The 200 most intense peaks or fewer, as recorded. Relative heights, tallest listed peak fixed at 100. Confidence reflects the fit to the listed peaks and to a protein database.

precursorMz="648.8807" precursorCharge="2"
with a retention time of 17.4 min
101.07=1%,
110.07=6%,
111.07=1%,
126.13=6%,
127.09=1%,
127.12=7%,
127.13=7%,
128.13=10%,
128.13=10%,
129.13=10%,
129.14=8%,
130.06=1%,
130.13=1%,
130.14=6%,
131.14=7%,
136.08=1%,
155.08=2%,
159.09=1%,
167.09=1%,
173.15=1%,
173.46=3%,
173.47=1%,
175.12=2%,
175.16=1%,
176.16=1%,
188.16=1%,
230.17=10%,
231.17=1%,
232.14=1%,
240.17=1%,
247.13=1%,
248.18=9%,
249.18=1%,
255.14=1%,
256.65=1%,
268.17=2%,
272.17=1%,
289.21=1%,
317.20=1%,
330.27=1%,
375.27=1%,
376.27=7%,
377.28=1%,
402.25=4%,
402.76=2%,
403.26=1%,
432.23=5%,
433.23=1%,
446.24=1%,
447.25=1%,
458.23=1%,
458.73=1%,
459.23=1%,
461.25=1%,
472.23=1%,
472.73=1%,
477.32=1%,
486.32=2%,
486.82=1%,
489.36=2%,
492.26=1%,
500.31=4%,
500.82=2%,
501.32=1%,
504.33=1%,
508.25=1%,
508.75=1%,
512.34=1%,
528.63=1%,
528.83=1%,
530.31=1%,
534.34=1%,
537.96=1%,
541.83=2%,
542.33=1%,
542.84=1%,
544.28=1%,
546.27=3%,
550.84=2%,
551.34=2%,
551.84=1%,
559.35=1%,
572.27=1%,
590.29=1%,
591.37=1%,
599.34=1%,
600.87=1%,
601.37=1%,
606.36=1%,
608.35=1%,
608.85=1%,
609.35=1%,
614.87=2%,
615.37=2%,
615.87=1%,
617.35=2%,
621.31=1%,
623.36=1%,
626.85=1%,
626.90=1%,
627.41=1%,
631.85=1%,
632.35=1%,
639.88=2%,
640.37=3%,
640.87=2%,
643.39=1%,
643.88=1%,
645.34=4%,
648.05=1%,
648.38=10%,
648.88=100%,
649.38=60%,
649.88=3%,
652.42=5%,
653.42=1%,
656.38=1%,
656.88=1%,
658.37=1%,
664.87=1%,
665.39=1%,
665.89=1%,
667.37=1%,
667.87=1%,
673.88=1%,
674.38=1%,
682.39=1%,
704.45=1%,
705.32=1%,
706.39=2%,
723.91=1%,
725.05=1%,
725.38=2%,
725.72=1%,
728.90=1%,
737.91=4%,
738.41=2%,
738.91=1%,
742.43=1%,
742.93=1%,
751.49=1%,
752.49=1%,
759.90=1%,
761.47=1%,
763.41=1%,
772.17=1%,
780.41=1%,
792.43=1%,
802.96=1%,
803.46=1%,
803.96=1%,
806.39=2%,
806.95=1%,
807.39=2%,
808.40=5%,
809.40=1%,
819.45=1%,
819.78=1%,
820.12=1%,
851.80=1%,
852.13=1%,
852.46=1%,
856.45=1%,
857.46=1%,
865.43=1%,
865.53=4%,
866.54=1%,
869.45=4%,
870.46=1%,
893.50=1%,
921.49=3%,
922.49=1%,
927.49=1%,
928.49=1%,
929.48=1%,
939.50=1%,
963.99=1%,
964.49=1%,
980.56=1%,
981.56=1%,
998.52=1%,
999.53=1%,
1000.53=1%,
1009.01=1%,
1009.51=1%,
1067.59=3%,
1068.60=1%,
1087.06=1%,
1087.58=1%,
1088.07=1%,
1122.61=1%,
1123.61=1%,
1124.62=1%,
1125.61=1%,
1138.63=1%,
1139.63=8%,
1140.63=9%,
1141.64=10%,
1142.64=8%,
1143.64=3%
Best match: (+229.16)-SDNVYLK(+229.16) (confidence 99%)
Molecular formula: C53[13C]8H99N11[15N]2O17
Precursor mass error: -1.7 ppm
Cleavages seen: 6 of 6
From protein: Ribosomal protein L18-like protein (CTHT_0045230, G0S9B5)
Residues: 49-55
Order not shown by the fragments: none
Peak labels: y1+ = 376.27, y2+ = 489.36, y3+ = 652.42, y4+ = 751.49, y5+ = 865.53, y6+ = 980.56, b1+ = 317.20, b2+ = 432.23, b3+ = 546.27, b4+ = 645.34, b5+ = 808.40, b6+ = 921.49, a1+ = 289.21, a4+ = 617.35, a5+ = 780.41, a6+ = 893.50, p-H2O++ = 639.88, p-NH3++ = 640.37, p++ = 648.88, imm Y = 136.08, tag ion = 230.17, reporter ion = 126.13, reporter ion = 127.12, reporter ion = 127.13, reporter ion = 128.13, reporter ion = 128.13, reporter ion = 129.13, reporter ion = 129.14, reporter ion = 130.13, reporter ion = 130.14, reporter ion = 131.14, tag ion iso1 = 231.17, y1+ iso1 = 377.28, b2+ iso1 = 433.23, p-NH3++ iso1 = 640.87, p++ iso1 = 649.38, p++ iso2 = 649.88, y3+ iso1 = 653.42, y4+ iso1 = 752.49, b5+ iso1 = 809.40, y5+ iso1 = 866.54, b6+ iso1 = 922.49, y6+ iso1 = 981.56

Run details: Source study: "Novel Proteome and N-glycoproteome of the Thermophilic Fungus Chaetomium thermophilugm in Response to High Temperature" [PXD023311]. Organism of origin: Thermochaetoides thermophila. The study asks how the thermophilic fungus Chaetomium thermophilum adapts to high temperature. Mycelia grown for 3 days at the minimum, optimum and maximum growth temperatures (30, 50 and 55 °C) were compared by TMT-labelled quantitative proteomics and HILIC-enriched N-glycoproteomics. Recorded for this sample: strain: CGMCC 3.17990; material: mycelium; medium: CCM medium; time: 3 days growth; temperature: 30, 50 and 55 °C mixed in one TMT set; fraction: 2. Digestion protease: trypsin. Instrument and fragmentation method: Q Exactive Plus, HCD.